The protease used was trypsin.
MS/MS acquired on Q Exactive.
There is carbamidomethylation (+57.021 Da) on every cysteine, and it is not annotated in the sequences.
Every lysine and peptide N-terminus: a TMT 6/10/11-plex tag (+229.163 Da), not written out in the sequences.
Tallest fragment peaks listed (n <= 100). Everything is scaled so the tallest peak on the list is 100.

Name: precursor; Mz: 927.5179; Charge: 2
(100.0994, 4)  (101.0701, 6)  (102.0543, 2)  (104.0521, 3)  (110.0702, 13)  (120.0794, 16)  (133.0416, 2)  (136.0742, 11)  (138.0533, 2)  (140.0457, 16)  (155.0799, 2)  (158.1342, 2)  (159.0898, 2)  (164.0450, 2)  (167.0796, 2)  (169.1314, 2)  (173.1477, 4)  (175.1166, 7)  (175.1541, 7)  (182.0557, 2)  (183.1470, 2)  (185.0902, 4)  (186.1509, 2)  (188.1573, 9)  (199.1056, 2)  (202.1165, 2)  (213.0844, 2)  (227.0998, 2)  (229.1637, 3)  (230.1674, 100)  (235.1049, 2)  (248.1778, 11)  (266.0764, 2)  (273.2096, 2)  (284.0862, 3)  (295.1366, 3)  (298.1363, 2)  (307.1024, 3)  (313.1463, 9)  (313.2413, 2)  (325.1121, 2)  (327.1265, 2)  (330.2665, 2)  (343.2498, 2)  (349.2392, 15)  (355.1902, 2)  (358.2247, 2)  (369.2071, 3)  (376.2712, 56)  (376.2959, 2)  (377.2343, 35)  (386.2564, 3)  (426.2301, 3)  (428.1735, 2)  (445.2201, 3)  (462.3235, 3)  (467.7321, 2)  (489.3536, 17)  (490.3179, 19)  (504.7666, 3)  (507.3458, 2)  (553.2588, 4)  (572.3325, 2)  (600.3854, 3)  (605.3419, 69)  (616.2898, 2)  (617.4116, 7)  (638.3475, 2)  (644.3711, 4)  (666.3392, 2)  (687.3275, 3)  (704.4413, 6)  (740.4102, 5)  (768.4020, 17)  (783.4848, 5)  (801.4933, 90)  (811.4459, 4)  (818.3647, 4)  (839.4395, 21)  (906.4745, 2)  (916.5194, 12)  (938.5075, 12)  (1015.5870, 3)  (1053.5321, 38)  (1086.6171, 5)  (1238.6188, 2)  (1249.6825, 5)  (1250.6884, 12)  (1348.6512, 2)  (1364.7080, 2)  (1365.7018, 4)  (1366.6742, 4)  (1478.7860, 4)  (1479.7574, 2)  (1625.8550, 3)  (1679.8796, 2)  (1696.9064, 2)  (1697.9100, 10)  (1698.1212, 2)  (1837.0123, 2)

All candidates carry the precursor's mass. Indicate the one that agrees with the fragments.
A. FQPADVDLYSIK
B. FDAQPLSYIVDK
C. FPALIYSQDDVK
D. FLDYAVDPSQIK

Pick D, FLDYAVDPSQIK. b and y ion matches: 5 for A, 3 for B, 3 for C and 17 for D.

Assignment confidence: 99%
Fragment ions: immonium Q = 101.0701, immonium F = 120.0794, immonium Y = 136.0742, internal PS-H2O = 167.0796, internal PS = 185.0902, internal DP = 213.0844, whole tag = 230.1674, internal YA = 235.1049, internal PSQ-H2O = 295.1366, internal PSQ = 313.1463, a1 = 349.2392, y1 = 376.2712, b1 = 377.2343, internal PSQI = 426.2301, internal DPSQ = 428.1735, a2 = 462.3235, y2 = 489.3536, b2 = 490.3179, y3-NH3 = 600.3854, b3 = 605.3419, y3 = 617.4116, y4 = 704.4413, a4 = 740.4102, b4 = 768.4020, y5-H2O = 783.4848, y5 = 801.4933, a5 = 811.4459, b5 = 839.4395, y6 = 916.5194, b6 = 938.5075, y7 = 1015.5870, b7 = 1053.5321, y8 = 1086.6171, y9 = 1249.6825, b10-NH3 = 1348.6512, y10 = 1364.7080